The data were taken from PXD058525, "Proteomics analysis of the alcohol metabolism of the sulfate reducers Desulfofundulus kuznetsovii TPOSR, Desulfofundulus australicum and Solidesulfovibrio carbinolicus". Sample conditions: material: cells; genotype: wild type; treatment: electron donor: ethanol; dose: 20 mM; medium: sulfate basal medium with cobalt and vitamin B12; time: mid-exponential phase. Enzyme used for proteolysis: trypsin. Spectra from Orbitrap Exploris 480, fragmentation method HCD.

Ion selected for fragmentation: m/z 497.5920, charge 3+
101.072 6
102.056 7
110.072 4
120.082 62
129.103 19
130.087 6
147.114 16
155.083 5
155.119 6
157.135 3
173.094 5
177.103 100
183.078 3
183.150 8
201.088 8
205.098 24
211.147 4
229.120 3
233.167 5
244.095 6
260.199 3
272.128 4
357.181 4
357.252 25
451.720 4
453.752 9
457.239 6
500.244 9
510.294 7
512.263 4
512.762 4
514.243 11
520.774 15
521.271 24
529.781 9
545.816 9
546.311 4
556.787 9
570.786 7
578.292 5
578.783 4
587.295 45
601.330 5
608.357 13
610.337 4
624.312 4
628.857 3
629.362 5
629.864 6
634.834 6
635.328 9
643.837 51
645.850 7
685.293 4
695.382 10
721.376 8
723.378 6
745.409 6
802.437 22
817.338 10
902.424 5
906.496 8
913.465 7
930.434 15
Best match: GFLDQQGHGGHPIK
Certainty: 0.99
PTMs: none
Formula: C66H99N21O19
Backbone bonds with an ion: 9 of 13
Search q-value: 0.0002
Protein: FAD-binding oxidoreductase (C3Y92_05360, A0A4P6HLB4)
Location: 815-828
Precursor neutral mass: 1489.754 Da
Residues whose order the peaks leave open: G1-F2, G9-H11
Assigned peaks: 101.072 = imm(Q), 110.072 = imm(H), 120.082 = imm(F), 129.103 = y1-H2O, 130.087 = y1-NH3, 147.114 = y1, 177.103 = a2, 183.150 = int. PI-CO, 205.098 = b2, 211.147 = int. PI, 229.120 = int. LD, 244.095 = int. DQ, 260.199 = y2, 357.181 = int. LDQ, 357.252 = y3, 457.239 = y9-NH3++, 521.271 = y10-NH3++, 529.781 = y10++, 578.292 = y11-H2O++, 578.783 = y11-NH3++, 587.295 = y11++, 608.357 = y6, 634.834 = y12-H2O++, 635.328 = y12-NH3++, 643.837 = y12++, 745.409 = y7, 802.437 = y8, 913.465 = y9-NH3